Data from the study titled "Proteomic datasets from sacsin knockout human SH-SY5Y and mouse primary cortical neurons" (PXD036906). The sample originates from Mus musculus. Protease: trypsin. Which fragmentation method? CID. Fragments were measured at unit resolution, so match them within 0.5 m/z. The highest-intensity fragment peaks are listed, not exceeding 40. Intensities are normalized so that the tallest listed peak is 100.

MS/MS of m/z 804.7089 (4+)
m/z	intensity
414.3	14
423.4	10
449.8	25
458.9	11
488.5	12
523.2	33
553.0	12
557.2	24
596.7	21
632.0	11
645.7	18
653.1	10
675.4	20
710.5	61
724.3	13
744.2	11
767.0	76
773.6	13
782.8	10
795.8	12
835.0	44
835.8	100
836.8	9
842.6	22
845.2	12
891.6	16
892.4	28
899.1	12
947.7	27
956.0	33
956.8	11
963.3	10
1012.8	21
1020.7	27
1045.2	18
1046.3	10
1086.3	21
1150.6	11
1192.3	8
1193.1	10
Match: (tmt)-EAAATATAEFLQLHLESVEELK(tmt)K(tmt)
Estimated confidence: near certain, 99%
Other contenders: none
Modifications: a TMT 6/10/11-plex tag on the N-terminus, a TMT 6/10/11-plex tag on K22 and a TMT 6/10/11-plex tag on K23; Elemental formula: C136[13C]12H242N31[15N]3O44; Precursor mass error: +0.2 ppm; Cleavages seen: 10 of 22; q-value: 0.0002; Species: Mus musculus; Neutral mass: 3214.806 Da; Order not shown by the fragments: E1-A8, E16-V18, E20-K23
Fragment annotation:
414.3	14	?
423.4	10	?
449.8	25	?
458.9	11	?
488.5	12	y4++
523.2	33	b9++
553.0	12	y5++
557.2	24	?
596.7	21	?
632.0	11	?
645.7	18	?
653.1	10	?
675.4	20	?
710.5	61	y8++
724.3	13	?
744.2	11	?
767.0	76	y9++
773.6	13	?
782.8	10	?
795.8	12	?
835.0	44	?
835.8	100	y10++
836.8	9	?
842.6	22	b14++
845.2	12	?
891.6	16	?
892.4	28	y11++
899.1	12	b15++
947.7	27	?
956.0	33	y12++
956.8	11	?
963.3	10	?
1012.8	21	y13++
1020.7	27	?
1045.2	18	?
1046.3	10	?
1086.3	21	y14++
1150.6	11	y15++
1192.3	8	?
1193.1	10	?